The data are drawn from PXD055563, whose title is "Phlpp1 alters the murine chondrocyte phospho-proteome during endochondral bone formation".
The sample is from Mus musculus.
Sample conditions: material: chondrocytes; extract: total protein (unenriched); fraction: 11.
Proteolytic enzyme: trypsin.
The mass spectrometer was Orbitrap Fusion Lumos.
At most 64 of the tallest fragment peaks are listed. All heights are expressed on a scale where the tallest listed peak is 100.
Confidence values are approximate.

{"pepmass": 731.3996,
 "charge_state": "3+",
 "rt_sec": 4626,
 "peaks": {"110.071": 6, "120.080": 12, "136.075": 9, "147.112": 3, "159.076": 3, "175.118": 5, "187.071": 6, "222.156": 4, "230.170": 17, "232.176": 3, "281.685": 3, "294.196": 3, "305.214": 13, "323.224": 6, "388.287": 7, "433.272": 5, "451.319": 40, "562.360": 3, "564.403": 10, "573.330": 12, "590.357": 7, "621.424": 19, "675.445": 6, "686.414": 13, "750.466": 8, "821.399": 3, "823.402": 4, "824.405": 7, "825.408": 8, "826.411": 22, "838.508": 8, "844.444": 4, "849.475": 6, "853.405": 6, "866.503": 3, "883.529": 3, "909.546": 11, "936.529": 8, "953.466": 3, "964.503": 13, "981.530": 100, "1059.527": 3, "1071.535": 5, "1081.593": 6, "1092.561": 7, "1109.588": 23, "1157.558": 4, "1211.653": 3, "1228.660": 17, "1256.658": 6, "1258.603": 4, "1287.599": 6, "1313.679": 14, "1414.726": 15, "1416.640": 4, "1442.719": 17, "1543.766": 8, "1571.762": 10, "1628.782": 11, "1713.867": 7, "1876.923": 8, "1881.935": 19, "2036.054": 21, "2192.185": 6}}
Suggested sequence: (tmtpro)-REIYDQFGEEGLK(tmtpro) [99%]
PTMs: a TMTpro tag on the N-terminus and a TMTpro tag on K13 | Molecular formula: C86[13C]14H156N20[15N]4O30 | Precursor mass error: -0.0 ppm | Explained intensity: 69% | Bonds covered: 10 of 12 | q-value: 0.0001 | Species: Mus musculus | Measured neutral mass: 2191.177 Da | Order taken from the database: R1-E2, I3-Y4
Fragment ions: 120.08 = immonium F | 136.08 = immonium Y | 159.08 = int. GE-CO | 187.07 = int. GE | 305.21 = whole tag | 451.32 = y1 | 562.36 = a2 | 564.40 = y2 | 573.33 = b2-NH3 | 590.36 = b2 | 621.42 = y3 | 675.45 = a3 | 686.41 = b3-NH3 | 750.47 = y4 | 838.51 = a4 | 849.48 = b4-NH3 | 866.50 = b4 | 936.53 = y6 | 964.50 = b5-NH3 | 981.53 = b5 | 1081.59 = a6 | 1092.56 = b6-NH3 | 1109.59 = b6 | 1211.65 = y8 | 1228.66 = a7 | 1256.66 = b7 | 1313.68 = b8 | 1414.73 = a9 | 1442.72 = b9 | 1543.77 = a10 | 1571.76 = b10 | 1628.78 = b11 | 1713.87 = y12-H2O | 2192.19 = precursor